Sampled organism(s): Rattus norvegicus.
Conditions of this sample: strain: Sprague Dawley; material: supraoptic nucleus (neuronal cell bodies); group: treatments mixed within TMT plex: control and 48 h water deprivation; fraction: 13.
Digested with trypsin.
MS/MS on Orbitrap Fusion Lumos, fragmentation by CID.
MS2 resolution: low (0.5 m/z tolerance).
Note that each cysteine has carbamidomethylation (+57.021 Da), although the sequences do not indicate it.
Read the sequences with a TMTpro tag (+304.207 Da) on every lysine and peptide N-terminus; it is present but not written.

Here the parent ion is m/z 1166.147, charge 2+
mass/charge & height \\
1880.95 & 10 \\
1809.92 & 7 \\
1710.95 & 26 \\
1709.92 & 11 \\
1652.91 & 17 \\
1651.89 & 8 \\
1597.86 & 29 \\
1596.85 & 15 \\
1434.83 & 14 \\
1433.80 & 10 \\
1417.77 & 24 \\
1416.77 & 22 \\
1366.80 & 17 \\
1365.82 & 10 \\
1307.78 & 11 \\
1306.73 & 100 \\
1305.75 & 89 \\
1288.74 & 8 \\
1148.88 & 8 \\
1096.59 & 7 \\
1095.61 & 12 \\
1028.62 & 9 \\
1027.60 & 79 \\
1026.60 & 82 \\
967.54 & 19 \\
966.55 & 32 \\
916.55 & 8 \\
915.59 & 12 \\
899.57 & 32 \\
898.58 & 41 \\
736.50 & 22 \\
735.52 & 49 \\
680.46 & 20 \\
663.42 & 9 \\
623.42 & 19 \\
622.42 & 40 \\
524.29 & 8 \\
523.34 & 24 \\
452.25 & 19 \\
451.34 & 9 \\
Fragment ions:
  451.34 y1
  680.46 y3
  966.55 y6
  1095.61 y7
  1305.75 y9
  1433.80 y10
  1596.85 y11
  1709.92 y12
  452.25 b1
  523.34 b2
  622.42 b3
  735.52 b4
  898.58 b5
  1026.60 b6
  1365.82 b9
  1651.89 b12
  1880.95 b14
  663.42 y3-NH3
  1288.74 y9-NH3
  1416.77 y10-NH3
  524.29 b2 13C
  623.42 b3 13C
  736.50 b4 13C
  967.54 y6 13C
  1096.59 y7 13C
Top candidate: FAVLYQPLEGNDQTK
Match confidence: 99%
PTMs: only the fixed ones
Formula: C94[13C]14H169N21[15N]4O31
Calculated monoisotopic mass: 2330.2767 Da
Explained intensity: 60%
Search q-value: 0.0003
Precursor neutral mass: 2330.279 Da
Stretches of unproven order: P7-L8, G10-D12, Q13-T14